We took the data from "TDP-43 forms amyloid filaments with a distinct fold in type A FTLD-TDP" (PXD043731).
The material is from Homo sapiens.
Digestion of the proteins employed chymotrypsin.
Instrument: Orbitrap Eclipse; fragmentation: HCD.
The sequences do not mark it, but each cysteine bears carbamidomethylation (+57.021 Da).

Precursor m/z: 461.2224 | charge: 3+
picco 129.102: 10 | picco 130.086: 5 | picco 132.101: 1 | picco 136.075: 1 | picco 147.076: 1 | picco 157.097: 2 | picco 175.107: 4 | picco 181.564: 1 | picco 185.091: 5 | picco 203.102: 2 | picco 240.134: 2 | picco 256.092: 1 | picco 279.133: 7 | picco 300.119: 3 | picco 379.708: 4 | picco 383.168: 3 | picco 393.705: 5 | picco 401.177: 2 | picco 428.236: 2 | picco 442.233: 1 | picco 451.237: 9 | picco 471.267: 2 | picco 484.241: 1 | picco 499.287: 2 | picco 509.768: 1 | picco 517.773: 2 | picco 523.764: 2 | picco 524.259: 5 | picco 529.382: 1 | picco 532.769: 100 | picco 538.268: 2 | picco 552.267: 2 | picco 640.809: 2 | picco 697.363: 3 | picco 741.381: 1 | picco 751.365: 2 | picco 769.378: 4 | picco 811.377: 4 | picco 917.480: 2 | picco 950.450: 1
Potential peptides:
* TTDPRMARSSPY: 0.99
Mass error: -0.2 ppm
Bond coverage: 6 of 11
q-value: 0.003
Neutral mass: 1380.645 Da
Order not shown by the fragments: M6-S10, P11-Y12
Explained peaks: {"y2": 279.133, "y7": 811.377, "y8++": 484.241, "y9++": 532.769, "y11++": 640.809, "b2": 203.102, "b10++": 552.267, "y8-NH3": 950.450, "y9-H2O++": 523.764, "y9-NH3++": 524.259, "b2-H2O": 185.091, "b3-H2O": 300.119, "a2": 175.107, "imm(Y)": 136.075}